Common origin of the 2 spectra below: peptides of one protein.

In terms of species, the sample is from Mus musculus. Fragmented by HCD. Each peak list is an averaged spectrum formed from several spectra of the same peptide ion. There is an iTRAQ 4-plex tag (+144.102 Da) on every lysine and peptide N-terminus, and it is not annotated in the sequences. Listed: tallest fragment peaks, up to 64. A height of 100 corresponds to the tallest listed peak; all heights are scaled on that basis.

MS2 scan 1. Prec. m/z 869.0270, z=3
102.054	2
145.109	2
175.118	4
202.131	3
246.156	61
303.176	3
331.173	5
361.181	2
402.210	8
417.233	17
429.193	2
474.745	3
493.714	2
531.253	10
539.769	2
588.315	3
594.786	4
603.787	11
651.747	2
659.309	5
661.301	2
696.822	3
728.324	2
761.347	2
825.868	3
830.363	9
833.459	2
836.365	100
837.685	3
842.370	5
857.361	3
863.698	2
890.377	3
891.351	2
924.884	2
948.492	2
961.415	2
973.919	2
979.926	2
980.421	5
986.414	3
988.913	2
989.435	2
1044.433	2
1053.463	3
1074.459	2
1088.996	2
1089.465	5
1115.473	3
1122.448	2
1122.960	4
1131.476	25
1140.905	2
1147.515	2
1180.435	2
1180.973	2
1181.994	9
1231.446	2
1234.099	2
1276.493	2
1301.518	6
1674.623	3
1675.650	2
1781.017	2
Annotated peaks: {"175.118": "y1", "246.156": "y2", "361.181": "y3", "833.459": "y6", "417.233": "y6++", "948.492": "y7", "474.745": "y7++", "603.787": "y9++", "696.822": "y11++", "761.347": "y12++", "825.868": "y13++", "890.377": "y14++", "202.131": "b1", "331.173": "b2", "402.210": "b3", "531.253": "b4", "659.309": "b5", "1122.960": "b17++", "594.786": "y9-H2O++", "924.884": "y15-H3PO4++", "988.913": "y16-H3PO4++", "1053.463": "y17-H3PO4++", "728.324": "b6-H3PO4", "857.361": "b7-H3PO4", "986.414": "b8-H3PO4", "1115.473": "b9-H3PO4", "1301.518": "b11-H3PO4", "1674.623": "b14-H3PO4", "1131.476": "b18-H3PO4++", "303.176": "a2", "836.365": "p-H3PO4+++", "588.315": "internal EDKA", "102.054": "imm. E", "145.109": "intact tag", "1675.650": "b14-H3PO4 isotope"}
First choice: GEAEQS(+79.97)EEEGEEEDKAEDAR
Confidence in the match: secure

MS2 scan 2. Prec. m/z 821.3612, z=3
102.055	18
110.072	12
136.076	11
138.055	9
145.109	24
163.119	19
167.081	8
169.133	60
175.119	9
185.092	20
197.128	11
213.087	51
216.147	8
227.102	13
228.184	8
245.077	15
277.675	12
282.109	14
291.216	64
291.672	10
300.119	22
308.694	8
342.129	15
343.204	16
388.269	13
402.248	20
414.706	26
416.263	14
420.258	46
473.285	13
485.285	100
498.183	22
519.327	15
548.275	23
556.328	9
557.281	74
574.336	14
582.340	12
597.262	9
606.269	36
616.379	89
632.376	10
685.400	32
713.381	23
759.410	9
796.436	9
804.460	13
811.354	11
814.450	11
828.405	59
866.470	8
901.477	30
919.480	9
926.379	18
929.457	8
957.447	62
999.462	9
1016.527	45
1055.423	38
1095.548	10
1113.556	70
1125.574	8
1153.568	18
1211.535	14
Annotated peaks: {"291.216": "y1", "420.258": "y2", "519.327": "y3", "616.379": "y4", "308.694": "y4++", "999.462": "y7", "1211.535": "y9", "606.269": "y9++", "216.147": "b1", "416.263": "b3", "811.354": "b6", "926.379": "b7", "1055.423": "b8", "402.248": "y2-H2O", "685.400": "y5-H3PO4", "343.204": "y5-H3PO4++", "814.450": "y6-H3PO4", "901.477": "y7-H3PO4", "1113.556": "y9-H3PO4", "557.281": "y9-H3PO4++", "597.262": "y9-H2O++", "485.285": "b4-H3PO4", "582.340": "b5-H3PO4", "713.381": "b6-H3PO4", "828.405": "b7-H3PO4", "957.447": "b8-H3PO4", "1153.568": "b10-H3PO4", "388.269": "a3", "169.133": "internal PV-CO", "185.092": "internal PD-CO", "197.128": "internal PV", "213.087": "internal PD", "227.102": "internal EP", "245.077": "internal DE", "282.109": "internal PDS-H2O", "300.119": "internal PDS", "342.129": "internal DEP", "102.055": "imm. E", "145.109": "intact tag"}
First choice: ASLS(+79.97)PMDEPVPDSES(+79.97)PVEK
Confidence in the match: secure

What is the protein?
Microtubule-associated protein 1B (Map1b, P14873).